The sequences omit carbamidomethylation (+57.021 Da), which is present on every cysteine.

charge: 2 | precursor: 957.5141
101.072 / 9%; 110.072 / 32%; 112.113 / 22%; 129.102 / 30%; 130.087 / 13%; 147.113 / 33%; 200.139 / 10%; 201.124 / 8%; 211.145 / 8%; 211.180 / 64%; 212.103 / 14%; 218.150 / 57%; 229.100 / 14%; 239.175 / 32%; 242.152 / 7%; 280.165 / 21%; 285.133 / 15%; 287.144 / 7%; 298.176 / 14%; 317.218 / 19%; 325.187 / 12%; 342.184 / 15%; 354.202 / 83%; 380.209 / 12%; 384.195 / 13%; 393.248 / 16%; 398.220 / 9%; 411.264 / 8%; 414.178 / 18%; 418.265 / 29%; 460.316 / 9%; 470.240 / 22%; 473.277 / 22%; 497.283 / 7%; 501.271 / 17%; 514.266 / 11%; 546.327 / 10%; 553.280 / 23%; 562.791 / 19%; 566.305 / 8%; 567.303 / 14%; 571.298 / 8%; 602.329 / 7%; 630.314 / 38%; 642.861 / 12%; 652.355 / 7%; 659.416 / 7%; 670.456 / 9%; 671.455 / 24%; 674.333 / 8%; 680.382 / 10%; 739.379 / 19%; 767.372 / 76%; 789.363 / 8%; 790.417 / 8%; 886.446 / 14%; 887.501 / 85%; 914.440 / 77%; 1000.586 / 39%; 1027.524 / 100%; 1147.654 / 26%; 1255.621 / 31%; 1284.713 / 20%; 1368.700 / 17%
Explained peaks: {"imm. Q": 101.072, "imm. H": 110.072, "y1-H2O+": 129.102, "y1-NH3+": 130.087, "y1+": 147.113, "y2-H2O+": 200.139, "y2-NH3+": 201.124, "internal-LP": 211.145, "a2+": 211.180, "y2+": 218.150, "internal-PM": 229.100, "b2+": 239.175, "internal-LQ": 242.152, "internal-HF": 285.133, "y3+": 317.218, "internal-LPM": 342.184, "b3+": 354.202, "internal-HFL": 398.220, "internal-FEH": 414.178, "y4+": 418.265, "internal-PMLQ": 470.240, "a4+": 473.277, "b4+": 501.271, "b8++": 514.266, "y5+": 546.327, "b9++": 562.791, "b5+": 630.314, "y11++": 642.861, "a6+": 739.379, "b6+": 767.372, "a7+": 886.446, "y8+": 887.501, "b7+": 914.440, "y9+": 1000.586, "b8+": 1027.524, "y10+": 1147.654, "b10+": 1255.621, "y11+": 1284.713, "b11+": 1368.700}
Peptide call: [Delta:H(2)C(2)]-VLDFEHFLPMLQTVAK
Probability correct: 90%
Monoisotopic mass: 1913.0121 Da
Mass error: +0.8 ppm
Matched intensity: 80%
Cleavages seen: 14 of 15
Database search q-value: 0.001
Precursor neutral mass: 1913.014 Da

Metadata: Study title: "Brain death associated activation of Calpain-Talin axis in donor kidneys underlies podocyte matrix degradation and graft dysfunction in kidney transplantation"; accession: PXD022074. The biological material was derived from Homo sapiens. The study asks whether proteolytic degradation of podocyte cytoskeletal proteins in kidneys donated after brain death relates to post-transplant graft dysfunction. Pooled donor kidney biopsies from suboptimal and good outcome groups were separated by SDS-PAGE, and gel lanes were cut into slices for protein topography and migration analysis (PROTOMAP). Each pool was run in two aliquot lanes. Recorded for this sample: run type: fraction series; material: kidney cortex biopsy, pooled; fraction: gel slice 22. The proteins underwent trypsin digestion. These spectra were measured on Q Exactive HF.